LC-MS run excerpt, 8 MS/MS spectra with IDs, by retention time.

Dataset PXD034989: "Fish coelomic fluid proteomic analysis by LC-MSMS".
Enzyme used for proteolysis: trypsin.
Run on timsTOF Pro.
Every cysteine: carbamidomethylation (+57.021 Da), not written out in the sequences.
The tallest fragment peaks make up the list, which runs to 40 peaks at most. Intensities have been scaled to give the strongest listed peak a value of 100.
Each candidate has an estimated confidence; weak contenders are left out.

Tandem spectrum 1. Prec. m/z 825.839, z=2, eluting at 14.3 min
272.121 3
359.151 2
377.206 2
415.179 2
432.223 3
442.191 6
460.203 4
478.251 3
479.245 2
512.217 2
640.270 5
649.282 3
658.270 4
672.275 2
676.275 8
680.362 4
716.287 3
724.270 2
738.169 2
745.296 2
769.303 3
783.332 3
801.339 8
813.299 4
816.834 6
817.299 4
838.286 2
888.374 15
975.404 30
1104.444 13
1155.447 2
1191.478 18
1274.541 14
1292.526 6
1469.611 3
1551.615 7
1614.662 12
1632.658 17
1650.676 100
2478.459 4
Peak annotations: 377.206 is y3 +ETK | 478.251 is y4 +T | 801.339 is y6 +YC | 888.374 is y7 +S | 975.404 is y8 +S | 1104.444 is y9 +E | 1191.478 is y10 +S | 1292.526 is y11 +T | 1551.615 is y14 +GDS | 272.121 is b3 +VGD | 359.151 is b4 +S | 460.203 is b5 +T | 676.275 is b7 +SE | 783.332 is y6-H2O | 442.191 is b5-H2O | 658.270 is b7-H2O | 745.296 is b8-H2O | 816.834 is prec-H2O++ | 1650.676 is prec
Ranking:
1) VGDSTSESSYCTETK | secure, 99%

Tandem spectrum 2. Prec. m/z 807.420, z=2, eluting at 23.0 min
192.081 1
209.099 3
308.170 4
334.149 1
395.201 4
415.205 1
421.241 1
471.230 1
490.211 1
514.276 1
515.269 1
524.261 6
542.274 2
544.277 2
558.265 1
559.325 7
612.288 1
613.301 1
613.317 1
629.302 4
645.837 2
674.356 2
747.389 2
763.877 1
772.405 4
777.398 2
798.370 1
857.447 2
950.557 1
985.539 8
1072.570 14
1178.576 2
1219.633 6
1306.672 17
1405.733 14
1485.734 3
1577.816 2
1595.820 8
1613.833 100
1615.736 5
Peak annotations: 559.325 is y4 | 674.356 is y5 +D | 985.539 is y8 +PTL | 1072.570 is y9 +S | 1219.633 is y10 +F | 1306.672 is y11 +S | 1405.733 is y12 +V | 209.099 is b2 +AH | 308.170 is b3 +V | 395.201 is b4 +S | 542.274 is b5 +F | 629.302 is b6 +S | 524.261 is b5-H2O | 514.276 is a5 | 1613.833 is prec | 471.230 is int. HVSF
Ranking:
1) AHVSFSPTLDQQRK | secure, 99%

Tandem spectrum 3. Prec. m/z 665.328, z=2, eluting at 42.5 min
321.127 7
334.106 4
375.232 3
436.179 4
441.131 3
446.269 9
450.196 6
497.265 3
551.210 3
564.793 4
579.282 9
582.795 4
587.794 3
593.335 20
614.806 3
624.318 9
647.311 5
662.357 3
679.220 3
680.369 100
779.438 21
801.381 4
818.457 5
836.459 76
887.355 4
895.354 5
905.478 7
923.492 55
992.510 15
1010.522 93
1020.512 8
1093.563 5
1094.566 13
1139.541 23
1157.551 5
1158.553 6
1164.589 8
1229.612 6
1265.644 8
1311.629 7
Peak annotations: 375.232 is y3 +SLR | 446.269 is y4 +A | 593.335 is y5 +F | 680.369 is y6 +S | 779.438 is y7 +V | 836.459 is y8 +G | 923.492 is y9 +S | 1010.522 is y10 +S | 1157.551 is y11 +M[Oxidation] | 579.282 is y11++ | 614.806 is y12++ +A | 551.210 is b6 | 662.357 is y6-H2O | 905.478 is y9-H2O | 992.510 is y10-H2O | 1093.563 is y11-CH4SO | 1139.541 is y11-H2O | 1164.589 is y12-CH4SO | 1158.553 is y11 isotope
Ranking:
1) TAM[Oxidation]SSGVSFASLR | secure, 99%

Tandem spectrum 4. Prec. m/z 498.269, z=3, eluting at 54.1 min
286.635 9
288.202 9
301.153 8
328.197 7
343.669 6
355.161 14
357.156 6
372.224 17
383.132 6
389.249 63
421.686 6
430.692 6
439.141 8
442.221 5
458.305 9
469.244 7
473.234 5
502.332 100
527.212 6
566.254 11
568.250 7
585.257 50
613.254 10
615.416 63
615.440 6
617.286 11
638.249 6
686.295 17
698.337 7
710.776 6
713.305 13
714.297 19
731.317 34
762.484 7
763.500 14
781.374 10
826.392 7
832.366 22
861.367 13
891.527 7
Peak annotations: 288.202 is y2 +LR | 389.249 is y3 +T | 502.332 is y4 +I | 615.416 is y5 +L | 762.484 is y6 +F | 891.527 is y7 +E | 731.317 is b6 | 372.224 is y3-NH3 | 469.244 is b4-H2O | 713.305 is b6-H2O | 714.297 is b6-NH3 | 357.156 is b6-H2O++ | 861.367 is b7-NH3 | 430.692 is b7-H2O++
Ranking:
1) QTEKDEFLITLR | secure, 99%

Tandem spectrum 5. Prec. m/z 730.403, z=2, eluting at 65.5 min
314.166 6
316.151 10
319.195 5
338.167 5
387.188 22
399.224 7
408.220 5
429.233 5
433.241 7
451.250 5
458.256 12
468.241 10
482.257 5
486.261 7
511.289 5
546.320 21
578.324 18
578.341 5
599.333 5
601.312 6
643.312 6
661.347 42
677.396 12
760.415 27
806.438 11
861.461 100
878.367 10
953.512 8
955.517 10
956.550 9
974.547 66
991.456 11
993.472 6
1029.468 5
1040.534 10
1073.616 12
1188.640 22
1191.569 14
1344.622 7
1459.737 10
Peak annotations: 319.195 is y3 +TAK | 433.241 is y4 +N | 546.320 is y5 +L | 661.347 is y6 +D | 760.415 is y7 +V | 861.461 is y8 +T | 974.547 is y9 +L | 1073.616 is y10 +V | 1188.640 is y11 +D | 387.188 is b4 | 599.333 is b6 +VL | 468.241 is b5-H2O | 314.166 is int. VDV | 316.151 is int. TVD | 429.233 is int. DVLT
Ranking:
1) ATVDVLTVDLNTAK | secure, 99%
Likely also present: ETSTSFEVGLNFK, 2+, precursor 729.86. Ions: 408.220 is y3 | 578.324 is y5 | 677.396 is y6 | 806.438 is y7 | 1040.534 is y9

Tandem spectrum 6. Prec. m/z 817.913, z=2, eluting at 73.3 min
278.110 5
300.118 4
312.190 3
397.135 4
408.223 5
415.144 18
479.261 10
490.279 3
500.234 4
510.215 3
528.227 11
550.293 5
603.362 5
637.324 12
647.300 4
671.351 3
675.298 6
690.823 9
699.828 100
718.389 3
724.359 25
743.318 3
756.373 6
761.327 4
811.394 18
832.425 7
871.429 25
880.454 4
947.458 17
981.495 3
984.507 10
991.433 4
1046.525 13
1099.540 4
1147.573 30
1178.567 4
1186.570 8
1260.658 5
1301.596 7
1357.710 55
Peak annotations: 490.279 is y4 | 603.362 is y5 +I | 718.389 is y6 +D | 832.425 is y7 +N | 947.458 is y8 +D | 1046.525 is y9 +V | 1147.573 is y10 +T | 1260.658 is y11 +I | 1357.710 is y12 +P | 278.110 is b2 +YN | 312.190 is int. PIT
Ranking:
1) YNPITVDNDIAMLR | secure, 99%

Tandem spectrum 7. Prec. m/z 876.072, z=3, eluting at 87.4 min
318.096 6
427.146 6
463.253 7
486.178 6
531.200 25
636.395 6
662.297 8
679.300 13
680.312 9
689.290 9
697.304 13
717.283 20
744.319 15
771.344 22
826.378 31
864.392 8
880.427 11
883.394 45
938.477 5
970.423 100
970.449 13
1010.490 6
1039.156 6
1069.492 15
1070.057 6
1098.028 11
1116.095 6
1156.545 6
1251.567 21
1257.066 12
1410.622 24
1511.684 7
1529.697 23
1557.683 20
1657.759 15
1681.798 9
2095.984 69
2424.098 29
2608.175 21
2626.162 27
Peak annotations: 679.300 is y6 | 826.378 is y7 +F | 883.394 is y8 +G | 970.423 is y9 +S | 1069.492 is y10 +V | 1681.798 is y16 | 2095.984 is y19 +WEV | 1098.028 is y20++ +V | 531.200 is b5 | 717.283 is b6 +W | 662.297 is b12++ | 1410.622 is b13 +S | 1557.683 is b14 +F | 697.304 is b13-NH3++ | 689.290 is a6 | 1529.697 is a14 | 2626.162 is prec
Ranking:
1) NSDDVWEVHGIASFVSGFGCDTVK | probable, 90%

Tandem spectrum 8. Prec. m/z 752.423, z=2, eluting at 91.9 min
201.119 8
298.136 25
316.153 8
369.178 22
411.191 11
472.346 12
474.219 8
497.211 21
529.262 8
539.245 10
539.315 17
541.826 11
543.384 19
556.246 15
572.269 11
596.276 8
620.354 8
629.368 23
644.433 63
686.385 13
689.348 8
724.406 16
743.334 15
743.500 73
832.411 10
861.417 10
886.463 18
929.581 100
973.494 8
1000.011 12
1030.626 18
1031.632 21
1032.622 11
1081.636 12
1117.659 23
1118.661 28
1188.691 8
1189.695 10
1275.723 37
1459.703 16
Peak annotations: 472.346 is y4 | 543.384 is y5 +A | 644.433 is y6 +T | 743.500 is y7 +V | 929.581 is y8 +W | 1030.626 is y9 +T | 1117.659 is y10 +S | 1188.691 is y11 +A | 1275.723 is y12 +S | 316.153 is b3 +DIS | 474.219 is b5 +AS | 629.368 is y12-H2O++ | 686.385 is y13-NH3++ | 298.136 is b3-H2O | 369.178 is b4-H2O | 743.334 is b7-H2O | 201.119 is a2 | 1031.632 is y9 isotope | 1118.661 is y10 isotope | 1189.695 is y11 isotope
Ranking:
1) DISASTWVTALIVK | secure, 99%